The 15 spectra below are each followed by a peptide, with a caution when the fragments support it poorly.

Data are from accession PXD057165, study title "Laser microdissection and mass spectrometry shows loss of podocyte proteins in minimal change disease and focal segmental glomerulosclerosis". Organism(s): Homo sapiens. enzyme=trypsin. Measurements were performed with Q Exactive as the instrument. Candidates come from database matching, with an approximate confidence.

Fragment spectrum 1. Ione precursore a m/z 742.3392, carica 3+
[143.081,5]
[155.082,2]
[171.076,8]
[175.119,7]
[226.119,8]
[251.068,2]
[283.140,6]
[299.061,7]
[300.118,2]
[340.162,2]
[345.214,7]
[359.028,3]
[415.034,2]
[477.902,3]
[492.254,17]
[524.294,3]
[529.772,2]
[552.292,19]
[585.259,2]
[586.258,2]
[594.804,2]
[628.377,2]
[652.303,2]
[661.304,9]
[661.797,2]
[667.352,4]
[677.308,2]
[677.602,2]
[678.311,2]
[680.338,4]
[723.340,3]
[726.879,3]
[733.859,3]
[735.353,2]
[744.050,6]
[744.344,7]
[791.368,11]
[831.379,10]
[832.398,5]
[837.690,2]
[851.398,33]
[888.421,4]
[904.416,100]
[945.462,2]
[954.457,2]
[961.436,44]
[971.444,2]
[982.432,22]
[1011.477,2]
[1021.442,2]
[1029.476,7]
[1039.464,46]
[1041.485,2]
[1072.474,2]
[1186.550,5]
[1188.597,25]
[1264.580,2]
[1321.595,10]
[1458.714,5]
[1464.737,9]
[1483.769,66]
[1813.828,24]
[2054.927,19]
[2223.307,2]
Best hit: RGPP(+15.99)GAP(+15.99)GEMGPQGP(+15.99)P(+15.99)GEP(+15.99)GFR
Reliability: 35%
Fragment annotation: 143.081 (int P(+15.99)G-CO), 155.082 (int GP), 171.076 (int P(+15.99)G), 175.119 (y1), 226.119 (int PQ), 283.140 (int GPQ), 300.118 (int P(+15.99)GE), 340.162 (int GPQG), 492.254 (y4), 524.294 (a6), 552.292 (b6), 585.259 (y11-NH3++), 652.303 (b14-H2O++), 661.304 (b14++), 678.311 (y6), 791.368 (y7), 851.398 (b9), 904.416 (y8), 961.436 (y9), 982.432 (b10), 1021.442 (b11-H2O), 1039.464 (b11), 1072.474 (y10-NH3), 1186.550 (y11), 1264.580 (b13), 1321.595 (b14)

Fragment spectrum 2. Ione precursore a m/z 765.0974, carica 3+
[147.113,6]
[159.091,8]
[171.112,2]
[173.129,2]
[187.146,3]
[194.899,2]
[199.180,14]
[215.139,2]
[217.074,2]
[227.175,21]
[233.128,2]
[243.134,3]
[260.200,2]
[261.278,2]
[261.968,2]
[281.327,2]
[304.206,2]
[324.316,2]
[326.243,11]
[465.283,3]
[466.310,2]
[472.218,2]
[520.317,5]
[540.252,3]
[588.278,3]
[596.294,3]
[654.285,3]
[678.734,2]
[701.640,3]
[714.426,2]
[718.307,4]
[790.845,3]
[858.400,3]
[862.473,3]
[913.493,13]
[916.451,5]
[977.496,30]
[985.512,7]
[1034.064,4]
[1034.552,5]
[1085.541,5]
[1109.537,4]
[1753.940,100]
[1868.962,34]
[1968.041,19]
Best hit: LLVVDPETDEQLQK(+14.02)LGVQVR
Reliability: 20%
Alternative assignments: LLVVDPETDE(+14.02)QLQKLGVQVR (5%); LLVVDPE(+14.02)TDEQLQKLGVQVR (5%); LLVVDPETD(+14.02)EQLQKLGVQVR (5%)
Fragment annotation (top candidate): 171.112 (int LG), 199.180 (a2), 227.175 (b2), 326.243 (b3), 1034.064 (y18++), 1753.940 (y15), 1868.962 (y16), 1968.041 (y17)

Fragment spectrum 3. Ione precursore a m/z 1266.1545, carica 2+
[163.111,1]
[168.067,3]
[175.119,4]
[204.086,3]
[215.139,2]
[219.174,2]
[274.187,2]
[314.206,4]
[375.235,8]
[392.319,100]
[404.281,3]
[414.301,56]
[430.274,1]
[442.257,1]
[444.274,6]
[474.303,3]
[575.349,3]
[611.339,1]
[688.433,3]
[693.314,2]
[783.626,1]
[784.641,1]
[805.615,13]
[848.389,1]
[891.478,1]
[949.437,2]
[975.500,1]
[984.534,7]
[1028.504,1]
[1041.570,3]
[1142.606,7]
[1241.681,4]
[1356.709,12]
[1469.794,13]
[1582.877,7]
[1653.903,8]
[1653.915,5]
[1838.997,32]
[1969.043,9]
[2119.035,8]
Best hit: TLVVC(+47.98)EGQALLDVTHSELTVTVR
Reliability: 90%
Fragment annotation: 175.119 (y1), 215.139 (b2), 274.187 (y2), 314.206 (b3), 375.235 (y3), 474.303 (y4), 575.349 (y5), 688.433 (y6), 693.314 (b6), 949.437 (b9), 1041.570 (y9), 1142.606 (y10), 1241.681 (y11), 1356.709 (y12), 1469.794 (y13), 1582.877 (y14), 1653.915 (y15), 1838.997 (y17), 2119.035 (y19)

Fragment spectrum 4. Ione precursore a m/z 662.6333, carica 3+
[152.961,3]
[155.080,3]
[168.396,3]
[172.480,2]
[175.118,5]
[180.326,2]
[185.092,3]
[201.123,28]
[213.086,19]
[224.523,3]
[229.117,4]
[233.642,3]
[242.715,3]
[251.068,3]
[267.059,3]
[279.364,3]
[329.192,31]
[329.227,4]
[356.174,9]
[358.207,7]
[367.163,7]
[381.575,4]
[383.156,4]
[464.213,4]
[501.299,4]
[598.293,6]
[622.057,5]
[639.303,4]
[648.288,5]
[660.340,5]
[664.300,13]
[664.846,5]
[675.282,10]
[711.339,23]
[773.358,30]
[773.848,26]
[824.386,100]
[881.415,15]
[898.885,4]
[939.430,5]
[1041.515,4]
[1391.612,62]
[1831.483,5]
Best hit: DIPDPGPP(+15.99)GDQGP(+15.99)P(+15.99)GPDGPR
Reliability: 20%
Alternative assignments: DIPDP(+15.99)GPPGDQGP(+15.99)P(+15.99)GPDGPR (15%)
Fragment annotation (top candidate): 155.080 (int PG), 175.118 (y1), 185.092 (int PD-CO), 201.123 (a2), 213.086 (int PD), 229.117 (b2), 329.192 (y3), 356.174 (y7++), 367.163 (int PDPG), 383.156 (int PP(+15.99)GD), 464.213 (int PDPGP), 598.293 (y6), 711.339 (y7), 824.386 (y8), 881.415 (y9), 1391.612 (y14)

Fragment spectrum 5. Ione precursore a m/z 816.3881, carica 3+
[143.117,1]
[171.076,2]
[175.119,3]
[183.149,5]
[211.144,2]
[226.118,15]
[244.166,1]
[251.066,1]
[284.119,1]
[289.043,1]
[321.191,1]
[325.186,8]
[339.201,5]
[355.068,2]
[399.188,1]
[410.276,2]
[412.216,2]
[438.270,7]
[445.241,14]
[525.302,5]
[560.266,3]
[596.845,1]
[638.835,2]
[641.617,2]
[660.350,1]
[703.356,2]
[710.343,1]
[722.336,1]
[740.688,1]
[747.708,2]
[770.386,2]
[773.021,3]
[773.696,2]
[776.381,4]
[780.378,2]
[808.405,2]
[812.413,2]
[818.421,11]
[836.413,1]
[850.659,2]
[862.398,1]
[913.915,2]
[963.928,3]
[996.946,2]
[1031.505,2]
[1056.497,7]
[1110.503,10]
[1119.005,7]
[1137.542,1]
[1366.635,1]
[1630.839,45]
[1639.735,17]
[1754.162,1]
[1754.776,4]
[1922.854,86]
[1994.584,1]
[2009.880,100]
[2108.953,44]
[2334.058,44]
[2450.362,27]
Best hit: LPQVSPADSGEYVC(+57.02)RVEN(+0.98)GSGPK
Reliability: 99%
Fragment annotation: 183.149 (a2), 211.144 (b2), 226.118 (int PQ), 244.166 (y2), 321.191 (b3-H2O), 325.186 (int PQV), 339.201 (b3), 410.276 (a4), 412.216 (int PQVS), 438.270 (b4), 445.241 (y5), 525.302 (b5), 560.266 (y6), 1110.503 (y21-NH3++), 1119.005 (y21++), 1366.635 (y12), 1639.735 (y15), 1754.776 (y16), 1922.854 (y18), 2009.880 (y19), 2108.953 (y20), 2334.058 (y22)

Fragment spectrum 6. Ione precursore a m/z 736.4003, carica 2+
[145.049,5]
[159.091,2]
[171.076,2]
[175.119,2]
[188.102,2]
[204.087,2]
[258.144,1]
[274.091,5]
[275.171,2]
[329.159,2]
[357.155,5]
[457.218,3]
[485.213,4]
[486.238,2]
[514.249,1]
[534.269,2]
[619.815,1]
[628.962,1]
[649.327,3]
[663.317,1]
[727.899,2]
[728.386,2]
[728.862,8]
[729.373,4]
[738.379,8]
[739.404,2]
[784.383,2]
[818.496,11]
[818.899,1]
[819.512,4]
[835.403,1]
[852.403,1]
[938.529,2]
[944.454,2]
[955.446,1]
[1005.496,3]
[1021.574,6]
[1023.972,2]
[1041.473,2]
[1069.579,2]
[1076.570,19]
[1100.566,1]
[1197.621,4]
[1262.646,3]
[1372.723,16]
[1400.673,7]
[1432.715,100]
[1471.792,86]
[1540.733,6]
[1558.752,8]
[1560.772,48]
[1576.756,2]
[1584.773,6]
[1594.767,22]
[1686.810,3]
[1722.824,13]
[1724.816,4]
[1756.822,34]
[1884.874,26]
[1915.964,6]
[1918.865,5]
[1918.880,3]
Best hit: VPQK(+14.02)TIQEMQQK
Reliability: 40%
Fragment annotation: 258.144 (y2-NH3), 275.171 (y2), 534.269 (y4), 663.317 (y5), 727.899 (parent-NH3++), 938.529 (b8), 1005.496 (y8), 1069.579 (b9), 1197.621 (b10), 1372.723 (y11), 1471.792 (parent)

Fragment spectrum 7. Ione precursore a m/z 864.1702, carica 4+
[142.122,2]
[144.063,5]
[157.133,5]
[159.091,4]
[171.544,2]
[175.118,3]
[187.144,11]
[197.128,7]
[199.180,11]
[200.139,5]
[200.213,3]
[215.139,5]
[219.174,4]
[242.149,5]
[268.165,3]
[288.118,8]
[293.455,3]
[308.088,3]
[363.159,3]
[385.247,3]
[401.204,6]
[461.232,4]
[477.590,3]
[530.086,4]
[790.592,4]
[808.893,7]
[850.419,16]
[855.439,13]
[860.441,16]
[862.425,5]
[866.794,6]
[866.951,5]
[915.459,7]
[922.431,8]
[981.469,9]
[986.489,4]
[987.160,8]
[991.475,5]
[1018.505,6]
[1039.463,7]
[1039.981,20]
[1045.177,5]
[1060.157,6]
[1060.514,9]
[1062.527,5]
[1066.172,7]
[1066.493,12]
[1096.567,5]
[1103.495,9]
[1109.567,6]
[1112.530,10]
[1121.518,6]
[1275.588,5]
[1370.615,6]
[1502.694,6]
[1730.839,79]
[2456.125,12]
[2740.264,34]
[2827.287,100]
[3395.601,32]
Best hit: ITADLLSNGIDVYPQKEFDEDSEDRLVN(+0.98)EK
Reliability: 35%
Alternative assignments: ITADLLSNGIDVYPQ(+0.98)KEFDEDSEDRLVNEK (20%)
Fragment annotation (top candidate): 187.144 (a2), 197.128 (b2-H2O), 215.139 (b2), 268.165 (b3-H2O), 288.118 (int TAD), 401.204 (b4), 986.489 (y8-NH3), 1018.505 (y26+++), 1039.981 (y17++), 1060.157 (b28+++), 1060.514 (b19++), 1096.567 (b11-NH3), 1121.518 (y18++), 1370.615 (y23++), 2456.125 (y20), 2740.264 (y23), 2827.287 (y24)

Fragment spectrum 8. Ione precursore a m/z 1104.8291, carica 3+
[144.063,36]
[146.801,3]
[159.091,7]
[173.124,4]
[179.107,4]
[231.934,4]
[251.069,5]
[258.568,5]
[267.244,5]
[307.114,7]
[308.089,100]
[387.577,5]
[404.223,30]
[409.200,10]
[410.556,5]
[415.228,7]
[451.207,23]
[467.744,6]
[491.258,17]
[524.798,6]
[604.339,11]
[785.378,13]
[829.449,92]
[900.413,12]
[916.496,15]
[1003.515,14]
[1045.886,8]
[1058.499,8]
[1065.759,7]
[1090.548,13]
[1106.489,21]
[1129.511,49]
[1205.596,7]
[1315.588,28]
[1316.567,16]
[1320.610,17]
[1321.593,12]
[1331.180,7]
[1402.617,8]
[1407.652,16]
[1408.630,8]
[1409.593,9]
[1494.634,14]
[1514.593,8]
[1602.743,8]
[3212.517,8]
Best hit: RQEELEN(+0.98)GTAWSLSSESSDDSSSPQLSGTAR
Reliability: 98%
Fragment annotation: 159.091 (Imm-W), 404.223 (y4), 415.228 (y8++), 491.258 (y5), 604.339 (y6), 785.378 (b6), 829.449 (y8), 900.413 (b7), 916.496 (y9), 1003.515 (y10), 1090.548 (y11), 1129.511 (b10), 1205.596 (y12), 1315.588 (b11), 1320.610 (y13), 1402.617 (b12), 1407.652 (y14), 1602.743 (b14)

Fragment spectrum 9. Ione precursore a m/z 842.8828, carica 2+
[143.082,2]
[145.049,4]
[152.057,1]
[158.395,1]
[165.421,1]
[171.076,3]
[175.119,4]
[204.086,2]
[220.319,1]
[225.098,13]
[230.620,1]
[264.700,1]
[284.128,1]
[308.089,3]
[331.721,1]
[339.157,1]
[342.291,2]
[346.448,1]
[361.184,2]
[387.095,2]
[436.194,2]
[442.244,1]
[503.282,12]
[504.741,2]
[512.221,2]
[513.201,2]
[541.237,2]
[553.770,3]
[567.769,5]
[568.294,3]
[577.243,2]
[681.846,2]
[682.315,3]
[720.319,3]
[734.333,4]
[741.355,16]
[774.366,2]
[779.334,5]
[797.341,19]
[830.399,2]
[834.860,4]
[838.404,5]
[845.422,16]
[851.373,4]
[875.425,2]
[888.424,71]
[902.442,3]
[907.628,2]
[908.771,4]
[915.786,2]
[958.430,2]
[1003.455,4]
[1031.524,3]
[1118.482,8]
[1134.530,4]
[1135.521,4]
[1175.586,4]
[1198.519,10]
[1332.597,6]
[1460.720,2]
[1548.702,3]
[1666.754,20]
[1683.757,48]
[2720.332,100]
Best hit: no confident match

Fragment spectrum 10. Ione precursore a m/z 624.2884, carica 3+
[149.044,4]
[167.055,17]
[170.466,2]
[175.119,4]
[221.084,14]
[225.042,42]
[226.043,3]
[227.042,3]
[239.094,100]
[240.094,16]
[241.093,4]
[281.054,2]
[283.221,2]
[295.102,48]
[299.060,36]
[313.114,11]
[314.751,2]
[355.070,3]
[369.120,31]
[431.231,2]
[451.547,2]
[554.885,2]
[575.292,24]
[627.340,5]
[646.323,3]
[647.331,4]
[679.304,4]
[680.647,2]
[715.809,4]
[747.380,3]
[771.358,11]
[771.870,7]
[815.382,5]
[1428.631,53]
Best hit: AGNSLAASTAEETAGSAQGR plus a sodium ion in place of a proton (+21.982 Da), site not determined
Reliability: 40%
Fragment annotation: 175.119 (y1), 313.114 (b4-NH3), 431.231 (y4), 575.292 (y6), 646.323 (y7), 679.304 (y14++), 747.380 (y8), 771.358 (y16++), 1428.631 (y15)

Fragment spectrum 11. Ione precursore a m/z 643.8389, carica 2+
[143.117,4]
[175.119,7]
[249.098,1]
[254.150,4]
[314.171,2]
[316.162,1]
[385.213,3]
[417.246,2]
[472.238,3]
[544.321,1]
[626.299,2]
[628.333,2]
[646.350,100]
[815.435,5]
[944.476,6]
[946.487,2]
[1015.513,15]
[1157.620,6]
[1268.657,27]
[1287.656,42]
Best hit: EK(+14.02)AEGDVAALNR
Reliability: 80%
Alternative assignments: E(+14.02)KAEGDVAALNR (10%)
Fragment annotation (top candidate): 175.119 (y1), 254.150 (b2-H2O), 472.238 (b4), 544.321 (y5), 815.435 (y8), 944.476 (y9), 1015.513 (y10), 1157.620 (y11)

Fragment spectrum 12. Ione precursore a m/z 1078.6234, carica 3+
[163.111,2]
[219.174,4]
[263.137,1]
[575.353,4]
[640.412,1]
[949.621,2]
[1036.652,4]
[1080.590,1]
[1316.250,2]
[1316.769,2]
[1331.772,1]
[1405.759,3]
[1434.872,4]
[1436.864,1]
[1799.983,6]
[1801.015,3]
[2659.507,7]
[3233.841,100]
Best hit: RLGSLLPVLSPTSLPSPLPATLETPVPAFLK plus a sodium ion in place of a proton (+21.982 Da), site not determined
Reliability: 40%
Fragment annotation: 575.353 (y5), 640.412 (b6), 949.621 (b9), 1036.652 (b10), 1405.759 (y13), 1434.872 (b14), 1799.983 (y17), 2659.507 (b26), 3233.841 (parent)

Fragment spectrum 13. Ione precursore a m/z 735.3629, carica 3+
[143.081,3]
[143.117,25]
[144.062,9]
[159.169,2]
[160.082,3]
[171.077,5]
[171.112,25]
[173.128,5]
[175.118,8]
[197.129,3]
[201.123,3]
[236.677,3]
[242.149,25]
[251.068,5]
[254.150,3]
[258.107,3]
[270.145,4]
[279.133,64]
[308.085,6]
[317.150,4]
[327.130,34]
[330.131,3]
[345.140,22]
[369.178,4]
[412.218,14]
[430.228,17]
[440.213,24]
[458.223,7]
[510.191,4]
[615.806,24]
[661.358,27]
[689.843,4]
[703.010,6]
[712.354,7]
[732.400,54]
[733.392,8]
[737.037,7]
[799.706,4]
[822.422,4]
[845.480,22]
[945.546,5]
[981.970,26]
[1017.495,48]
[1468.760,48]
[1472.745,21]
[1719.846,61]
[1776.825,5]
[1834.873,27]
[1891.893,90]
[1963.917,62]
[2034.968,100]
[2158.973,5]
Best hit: AVAAGN(+0.98)SC(+57.02)RQEDVIATANLSR
Reliability: 70%
Alternative assignments: AVAAGNSC(+57.02)RQ(+0.98)EDVIATANLSR (10%)
Fragment annotation (top candidate): 143.081 (int AA), 143.117 (a2), 171.112 (b2), 173.128 (int LS-CO), 175.118 (y1), 201.123 (int LS), 242.149 (b3), 258.107 (int QE), 661.358 (y6), 732.400 (y7), 845.480 (y8), 981.970 (y18++), 1017.495 (y19++), 1719.846 (y15), 1834.873 (y16), 1891.893 (y17)

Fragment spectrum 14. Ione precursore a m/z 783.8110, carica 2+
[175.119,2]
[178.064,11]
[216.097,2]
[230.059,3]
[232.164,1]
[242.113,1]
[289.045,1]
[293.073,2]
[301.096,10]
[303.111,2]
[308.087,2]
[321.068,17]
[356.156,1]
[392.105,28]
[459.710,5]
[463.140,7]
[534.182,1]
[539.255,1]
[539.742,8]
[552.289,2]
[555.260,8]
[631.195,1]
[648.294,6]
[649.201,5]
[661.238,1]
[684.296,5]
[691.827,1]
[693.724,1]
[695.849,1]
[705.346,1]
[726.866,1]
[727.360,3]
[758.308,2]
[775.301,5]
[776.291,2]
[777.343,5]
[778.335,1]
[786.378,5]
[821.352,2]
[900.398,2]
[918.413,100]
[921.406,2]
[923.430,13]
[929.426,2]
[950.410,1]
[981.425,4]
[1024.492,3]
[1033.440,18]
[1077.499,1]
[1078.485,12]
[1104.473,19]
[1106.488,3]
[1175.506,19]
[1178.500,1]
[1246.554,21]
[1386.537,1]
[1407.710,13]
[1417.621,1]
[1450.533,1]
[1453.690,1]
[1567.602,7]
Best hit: C(+57.02)C(+57.02)AAADPHEC(+71.04)YAK
Reliability: 70%
Fragment annotation: 293.073 (a2), 303.111 (int C(+57.02)AA), 321.068 (b2), 392.105 (b3), 459.710 (y7++), 463.140 (b4), 534.182 (b5), 555.260 (y4), 631.195 (b6-H2O), 649.201 (b6), 684.296 (y5), 775.301 (parent-NH3++), 821.352 (y6), 900.398 (y7-H2O), 918.413 (y7), 1033.440 (y8), 1104.473 (y9), 1175.506 (y10), 1246.554 (y11)

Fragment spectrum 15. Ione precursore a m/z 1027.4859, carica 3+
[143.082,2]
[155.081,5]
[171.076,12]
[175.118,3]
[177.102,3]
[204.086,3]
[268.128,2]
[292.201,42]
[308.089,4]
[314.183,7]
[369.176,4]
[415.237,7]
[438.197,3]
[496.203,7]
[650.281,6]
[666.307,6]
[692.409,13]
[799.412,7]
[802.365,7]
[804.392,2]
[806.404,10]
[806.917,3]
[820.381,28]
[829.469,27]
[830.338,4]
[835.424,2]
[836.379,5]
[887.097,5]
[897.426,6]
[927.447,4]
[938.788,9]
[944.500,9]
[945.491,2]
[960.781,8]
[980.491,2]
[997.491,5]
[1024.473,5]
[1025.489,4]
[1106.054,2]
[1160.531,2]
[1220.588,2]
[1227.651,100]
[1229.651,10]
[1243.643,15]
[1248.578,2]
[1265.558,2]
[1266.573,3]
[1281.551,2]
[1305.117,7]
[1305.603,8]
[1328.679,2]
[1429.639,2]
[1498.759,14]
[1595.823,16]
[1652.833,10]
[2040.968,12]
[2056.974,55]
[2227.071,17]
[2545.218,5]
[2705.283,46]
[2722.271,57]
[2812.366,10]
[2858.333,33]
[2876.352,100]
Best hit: GFP(+15.99)GPP(+15.99)GPDGLP(+15.99)GSM(+15.99)GPP(+15.99)GTPSVDHGFLVTR
Reliability: 70%
Alternative assignments: GFPGP(+15.99)P(+15.99)GPDGLP(+15.99)GSM(+15.99)GPP(+15.99)GTPSVDHGFLVTR (5%)
Fragment annotation (top candidate): 143.082 (int P(+15.99)G-CO), 155.081 (int GP), 171.076 (int P(+15.99)G), 175.118 (y1), 177.102 (a2), 268.128 (int P(+15.99)GP), 369.176 (int PP(+15.99)GT), 415.237 (y7++), 438.197 (int P(+15.99)GPP(+15.99)G), 692.409 (y6), 829.469 (y7), 944.500 (y8), 1024.473 (b11), 1227.651 (y11), 1248.578 (y25++), 1305.117 (y26++), 1328.679 (y12), 1498.759 (y14), 1595.823 (y15), 1652.833 (y16), 2056.974 (y20), 2227.071 (y22), 2545.218 (y26-CH4SO), 2812.366 (y29-CH4SO), 2858.333 (y29-H2O), 2876.352 (y29)